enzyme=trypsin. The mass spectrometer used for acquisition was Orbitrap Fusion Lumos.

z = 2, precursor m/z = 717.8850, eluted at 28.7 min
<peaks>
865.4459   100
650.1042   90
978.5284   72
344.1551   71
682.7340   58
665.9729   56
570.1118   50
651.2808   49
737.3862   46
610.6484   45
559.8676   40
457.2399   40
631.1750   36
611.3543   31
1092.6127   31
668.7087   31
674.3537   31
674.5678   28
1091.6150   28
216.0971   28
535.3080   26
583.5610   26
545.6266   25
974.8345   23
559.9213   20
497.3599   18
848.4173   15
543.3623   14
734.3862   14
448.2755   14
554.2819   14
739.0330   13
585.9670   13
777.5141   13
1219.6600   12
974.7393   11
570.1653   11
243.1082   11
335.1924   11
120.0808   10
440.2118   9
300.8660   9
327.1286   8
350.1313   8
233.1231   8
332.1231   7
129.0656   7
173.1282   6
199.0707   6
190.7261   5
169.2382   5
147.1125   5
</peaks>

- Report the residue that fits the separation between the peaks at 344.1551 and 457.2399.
  gap=113.0848; residue=leucine or isoleucine (L/I); residue mass=113.0841

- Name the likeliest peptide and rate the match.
  TNQLIQAMSLSTK, confident

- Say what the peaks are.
  147.1125 is y1 +K | 335.1924 is y3 +ST | 448.2755 is y4 +L | 535.3080 is y5 +S | 737.3862 is y7 +AM | 865.4459 is y8 +Q | 978.5284 is y9 +I | 1091.6150 is y10 +L | 1219.6600 is y11 +Q | 216.0971 is b2 +TN | 344.1551 is b3 +Q | 457.2399 is b4 +L | 848.4173 is y8-NH3 | 199.0707 is b2-NH3 | 327.1286 is b3-NH3 | 440.2118 is b4-NH3 | 1092.6127 is y10 isotope

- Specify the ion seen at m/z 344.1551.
  The ion b3 accounts for m/z 344.1551: the first 3 residues (TNQ), charge 1+.